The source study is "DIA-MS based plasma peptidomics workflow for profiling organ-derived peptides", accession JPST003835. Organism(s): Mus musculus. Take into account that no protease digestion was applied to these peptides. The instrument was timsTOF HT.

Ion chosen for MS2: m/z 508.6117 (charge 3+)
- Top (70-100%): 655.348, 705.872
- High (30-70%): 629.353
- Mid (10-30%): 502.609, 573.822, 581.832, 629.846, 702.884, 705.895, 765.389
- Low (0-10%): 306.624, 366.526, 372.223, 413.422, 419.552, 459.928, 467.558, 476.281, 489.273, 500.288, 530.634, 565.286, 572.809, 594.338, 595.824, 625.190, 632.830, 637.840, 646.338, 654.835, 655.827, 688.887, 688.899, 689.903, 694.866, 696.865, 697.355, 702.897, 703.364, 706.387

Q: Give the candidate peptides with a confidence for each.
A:
#1 ITYGPKVVRNEFT [99%]

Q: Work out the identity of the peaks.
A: 502.609 = parent-H2O³⁺; 573.822 = y10²⁺; 629.353 = b11²⁺; 646.338 = y11-H2O²⁺; 655.348 = y11²⁺; 696.865 = y12-H2O²⁺; 697.355 = y12-NH3²⁺; 702.884 = b12²⁺; 705.872 = y12²⁺; 765.389 = y6

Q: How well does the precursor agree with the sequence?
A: Calculated m/z 508.6121 implies an error of -0.7 ppm.

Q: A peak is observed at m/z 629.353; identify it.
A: m/z 629.353 = b11²⁺; the first 11 residues (ITYGPKVVRNE), charge 2+.

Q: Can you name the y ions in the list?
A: y6, y10, y11 and y12.